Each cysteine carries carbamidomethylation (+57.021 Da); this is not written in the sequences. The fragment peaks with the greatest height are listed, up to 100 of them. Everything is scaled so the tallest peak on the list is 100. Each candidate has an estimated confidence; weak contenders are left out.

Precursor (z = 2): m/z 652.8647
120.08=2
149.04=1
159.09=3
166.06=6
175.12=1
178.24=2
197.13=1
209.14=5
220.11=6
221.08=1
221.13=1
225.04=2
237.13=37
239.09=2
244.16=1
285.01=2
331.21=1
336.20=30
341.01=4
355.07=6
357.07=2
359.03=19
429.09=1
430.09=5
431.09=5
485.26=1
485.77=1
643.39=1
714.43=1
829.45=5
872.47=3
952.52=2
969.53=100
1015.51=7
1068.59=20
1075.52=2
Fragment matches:
175.12,y(1)
331.21,y(3)
872.47,y(9)
969.53,y(10)
485.26,y(10)^2
1068.59,y(11)
237.13,b(2)
336.20,b(3)
209.14,a(2)
159.09,immonium W
485.77,y(10)^2+i
Candidates:
  VHVPGWAGLGGVR 0.90
Mods: none
Elemental formula: C60H93N19O14
Calculated mass: 1303.7149 Da
Precursor mass error: -0.1 ppm
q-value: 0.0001

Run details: The study covers Spodoptera frugiperda and Trichoplusia ni. Experimental condition: strain: High Five; material: cells; extract: tryptic peptides, high pH reversed-phase prefractionated; method: MaxQuant Andromeda peak list, HCD FTMS. Proteins were cut into peptides with trypsin. Peaks come from MaxQuant's processed lists, in which most multiply charged fragments are given as 1+.